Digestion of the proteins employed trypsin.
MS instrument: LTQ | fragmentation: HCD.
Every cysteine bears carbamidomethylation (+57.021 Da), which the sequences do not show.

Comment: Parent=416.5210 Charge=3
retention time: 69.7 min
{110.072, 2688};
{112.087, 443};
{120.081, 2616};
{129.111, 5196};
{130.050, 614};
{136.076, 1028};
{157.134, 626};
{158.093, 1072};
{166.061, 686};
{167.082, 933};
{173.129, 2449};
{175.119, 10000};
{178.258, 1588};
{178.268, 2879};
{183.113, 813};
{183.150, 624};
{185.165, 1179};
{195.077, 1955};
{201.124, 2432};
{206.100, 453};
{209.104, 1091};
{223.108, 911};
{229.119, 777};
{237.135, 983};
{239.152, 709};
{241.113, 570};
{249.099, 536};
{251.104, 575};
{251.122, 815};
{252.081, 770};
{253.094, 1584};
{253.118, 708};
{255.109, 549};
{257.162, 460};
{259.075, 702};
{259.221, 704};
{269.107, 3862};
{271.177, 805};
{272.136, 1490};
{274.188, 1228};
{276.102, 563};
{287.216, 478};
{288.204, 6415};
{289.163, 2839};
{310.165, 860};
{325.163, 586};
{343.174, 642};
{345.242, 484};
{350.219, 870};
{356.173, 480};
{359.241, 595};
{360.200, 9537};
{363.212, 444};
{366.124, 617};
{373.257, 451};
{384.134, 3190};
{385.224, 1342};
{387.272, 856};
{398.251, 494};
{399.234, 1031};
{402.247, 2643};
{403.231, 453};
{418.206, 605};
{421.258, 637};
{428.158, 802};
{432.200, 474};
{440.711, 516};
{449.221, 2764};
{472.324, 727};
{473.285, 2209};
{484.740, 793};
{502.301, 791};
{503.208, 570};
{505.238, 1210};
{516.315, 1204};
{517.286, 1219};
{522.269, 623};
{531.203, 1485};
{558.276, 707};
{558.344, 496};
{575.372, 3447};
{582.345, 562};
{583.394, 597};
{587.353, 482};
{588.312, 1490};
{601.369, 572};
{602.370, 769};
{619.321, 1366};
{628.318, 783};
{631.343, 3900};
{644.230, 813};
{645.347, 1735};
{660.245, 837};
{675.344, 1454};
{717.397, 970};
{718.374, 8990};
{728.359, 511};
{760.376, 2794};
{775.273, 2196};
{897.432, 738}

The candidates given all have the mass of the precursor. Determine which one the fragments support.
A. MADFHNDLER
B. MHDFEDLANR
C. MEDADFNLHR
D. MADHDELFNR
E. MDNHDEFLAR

Option B.

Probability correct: 99%
Peaks accounted for: {"y_1": 175.119, "y_2": 289.163, "y_3": 360.200, "y_4": 473.285, "y_5": 588.312, "b_2": 269.107, "b_3": 384.134, "b_4": 531.203, "b_5": 660.245, "b_6": 775.273, "y_1-NH3": 158.093, "y_2-NH3": 272.136, "y_3-NH3": 343.174, "b_3-H2O": 366.124, "a_2": 241.113, "a_4": 503.208, "H immonium": 110.072, "R-NH3 immonium": 112.087, "F immonium": 120.081}
Further peaks fit a co-eluting peptide: MFAHDQGWVR (3+), giving y_2 274.188, y_4 517.286, y_5 645.347, y_6 760.376, y_7 897.432